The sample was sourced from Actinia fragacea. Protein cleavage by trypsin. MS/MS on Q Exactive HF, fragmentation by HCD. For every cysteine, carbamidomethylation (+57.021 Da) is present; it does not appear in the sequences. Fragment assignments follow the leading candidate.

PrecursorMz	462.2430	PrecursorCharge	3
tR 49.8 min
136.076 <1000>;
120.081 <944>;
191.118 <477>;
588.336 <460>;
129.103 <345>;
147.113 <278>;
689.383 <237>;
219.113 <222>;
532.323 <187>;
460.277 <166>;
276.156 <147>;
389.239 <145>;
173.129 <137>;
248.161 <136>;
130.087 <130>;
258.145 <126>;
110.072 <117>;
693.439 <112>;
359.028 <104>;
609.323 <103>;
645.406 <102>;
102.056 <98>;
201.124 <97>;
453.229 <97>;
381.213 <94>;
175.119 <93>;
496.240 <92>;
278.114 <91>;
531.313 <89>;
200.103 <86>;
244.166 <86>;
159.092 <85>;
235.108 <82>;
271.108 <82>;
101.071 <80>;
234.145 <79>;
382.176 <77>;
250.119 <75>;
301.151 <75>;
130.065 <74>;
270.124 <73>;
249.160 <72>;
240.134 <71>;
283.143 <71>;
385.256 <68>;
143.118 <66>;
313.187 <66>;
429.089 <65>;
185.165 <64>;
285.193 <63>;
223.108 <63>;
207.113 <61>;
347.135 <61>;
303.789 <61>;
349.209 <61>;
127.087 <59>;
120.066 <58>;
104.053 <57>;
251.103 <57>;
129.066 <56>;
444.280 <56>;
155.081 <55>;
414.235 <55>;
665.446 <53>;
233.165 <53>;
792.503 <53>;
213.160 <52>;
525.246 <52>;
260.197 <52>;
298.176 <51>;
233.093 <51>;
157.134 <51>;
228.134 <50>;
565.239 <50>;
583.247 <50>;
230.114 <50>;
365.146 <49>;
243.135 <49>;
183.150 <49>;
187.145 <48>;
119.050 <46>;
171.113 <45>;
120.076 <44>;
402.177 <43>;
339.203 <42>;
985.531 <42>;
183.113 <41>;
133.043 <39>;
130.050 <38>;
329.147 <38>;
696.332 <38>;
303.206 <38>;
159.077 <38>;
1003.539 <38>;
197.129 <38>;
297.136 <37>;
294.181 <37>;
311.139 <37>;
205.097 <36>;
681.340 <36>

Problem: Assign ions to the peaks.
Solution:
ion	m/z
internal-GA-28	101.071
imm(E)	102.056
imm(F)	120.081
internal-GA	129.066
y(1)-18	129.103
y(1)-17	130.087
imm(Y)	136.076
y(1)	147.113
internal-TG	159.077
a(2)	191.118
internal-GAA	200.103
b(2)	219.113
internal-YS-28	223.108
internal-NL	228.134
internal-TGA	230.114
internal-YS-18	233.093
internal-LE	243.135
internal-YS	251.103
y(2)-18	258.145
y(2)	276.156
internal-FY-28	283.143
internal-TGAA	301.151
internal-FY	311.139
internal-GAAL	313.187
internal-YSN-18	347.135
internal-YSN	365.146
b(3)	382.176
y(3)	389.239
y(4)	460.277
y(5)	531.313
b(5)-18	565.239
b(5)	583.247
y(6)	588.336
y(7)	689.383
b(6)	696.332
y(10)-18	985.531
y(10)	1003.539

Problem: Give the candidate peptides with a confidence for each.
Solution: AFYSNLTGAALEK (0.99)

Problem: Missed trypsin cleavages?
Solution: Missed sites: 0.

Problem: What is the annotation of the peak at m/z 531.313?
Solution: At m/z 531.313 the ion is y(5), which denotes the last 5 residues (AALEK), charge 1+.

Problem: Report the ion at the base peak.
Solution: Peak at m/z 136.076, assigned imm(Y): the immonium ion of tyrosine.

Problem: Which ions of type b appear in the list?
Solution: b2, b3, b5 and b6.